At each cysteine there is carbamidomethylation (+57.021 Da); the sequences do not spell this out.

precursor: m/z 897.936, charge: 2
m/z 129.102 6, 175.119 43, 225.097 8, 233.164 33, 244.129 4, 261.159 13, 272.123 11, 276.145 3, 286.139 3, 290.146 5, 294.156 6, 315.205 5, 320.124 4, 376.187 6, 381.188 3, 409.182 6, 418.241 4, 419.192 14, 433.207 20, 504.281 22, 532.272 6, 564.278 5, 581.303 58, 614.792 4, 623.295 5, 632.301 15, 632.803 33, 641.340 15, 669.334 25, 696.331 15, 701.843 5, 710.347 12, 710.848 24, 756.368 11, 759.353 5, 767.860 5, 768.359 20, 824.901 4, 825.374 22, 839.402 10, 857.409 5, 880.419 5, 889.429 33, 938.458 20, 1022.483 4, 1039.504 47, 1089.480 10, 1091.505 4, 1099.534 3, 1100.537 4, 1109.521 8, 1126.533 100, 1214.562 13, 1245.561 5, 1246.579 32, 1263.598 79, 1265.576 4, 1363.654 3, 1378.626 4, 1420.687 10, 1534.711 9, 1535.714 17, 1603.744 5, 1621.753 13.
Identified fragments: 175.119 y1 | 290.146 y2 | 418.241 y3 | 581.303 y4 | 696.331 y5 | 825.374 y6 | 938.458 y7 | 1039.504 y8 | 1126.533 y9 | 1263.598 y10 | 632.301 y10++ | 710.347 y12++ | 1534.711 y13 | 767.860 y13++ | 261.159 b2 | 376.187 b3 | 433.207 b4 | 532.272 b5 | 669.334 b6 | 756.368 b7 | 857.409 b8 | 1099.534 b10 | 1214.562 b11 | 564.278 y4-NH3 | 1022.483 y8-NH3 | 1246.579 y10-NH3 | 623.295 y10-H2O++ | 759.353 y13-NH3++ | 839.402 b8-H2O | 233.164 a2 | 504.281 a5 | 641.340 a6 | 889.429 prec-NH3++ | 225.097 internal-HS | 244.129 internal-KD | 272.123 internal-DGV | 286.139 internal-IDG | 294.156 internal-GVH | 381.188 internal-GVHS | 409.182 internal-DGVH | 1100.537 b10 iso1
Candidates, best first: {"FIDGVHSTLEDYKDR": "99%"}
Formula: C79H119N21O27
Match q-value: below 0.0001
From protein: Importin N-terminal domain-containing protein (SMACR_03526, A0A8S9A677)
Location: 799-813
Precursor neutral mass: 1793.857 Da
Residues the ladder does not order: F1-I2

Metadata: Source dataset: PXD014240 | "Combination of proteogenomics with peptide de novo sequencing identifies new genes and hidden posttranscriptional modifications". The sample originates from Sordaria macrospora. Experimental condition: strain: R19027 (wild type); genotype: wild type; genome: PRJNA391581; material: mycelium; time: 7 days; medium: BMM liquid medium; method: trypsin digestion, pH 8. Enzymatic digestion was performed using trypsin.